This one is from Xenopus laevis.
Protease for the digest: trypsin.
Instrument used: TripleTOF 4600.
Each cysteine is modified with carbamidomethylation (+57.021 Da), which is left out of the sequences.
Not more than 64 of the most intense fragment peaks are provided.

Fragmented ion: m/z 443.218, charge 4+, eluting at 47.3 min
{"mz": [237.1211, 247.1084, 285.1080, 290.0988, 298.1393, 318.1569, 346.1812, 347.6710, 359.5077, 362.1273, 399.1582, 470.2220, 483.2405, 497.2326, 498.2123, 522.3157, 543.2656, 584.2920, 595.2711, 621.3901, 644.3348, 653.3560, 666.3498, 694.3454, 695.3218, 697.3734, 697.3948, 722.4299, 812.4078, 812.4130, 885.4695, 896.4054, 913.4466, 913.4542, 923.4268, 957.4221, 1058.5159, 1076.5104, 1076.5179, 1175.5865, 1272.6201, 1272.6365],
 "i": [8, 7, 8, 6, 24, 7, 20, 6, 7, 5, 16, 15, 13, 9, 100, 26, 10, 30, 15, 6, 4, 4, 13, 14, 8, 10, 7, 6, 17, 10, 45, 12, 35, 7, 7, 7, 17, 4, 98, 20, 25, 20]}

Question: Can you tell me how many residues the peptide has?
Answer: 15 amino acid residues.

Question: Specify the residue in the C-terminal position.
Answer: Arginine (R)

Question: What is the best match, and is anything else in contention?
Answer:
1. M[Oxidation]HNVPVYTDITHGNR (near certain, 99%)

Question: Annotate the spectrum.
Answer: 298.14 (b5++) | 346.18 (y3) | 347.67 (b6++) | 359.51 (y9+++) | 470.22 (a4) | 483.24 (y4) | 498.21 (b4) | 584.29 (y5) | 595.27 (b5) | 694.35 (b6) | 697.37 (y6) | 812.41 (y7) | 896.41 (y8-NH3) | 913.45 (y8) | 1058.52 (y9-H2O) | 1076.51 (y9) | 1175.59 (y10) | 1272.64 (y11)

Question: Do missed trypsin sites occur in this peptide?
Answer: None.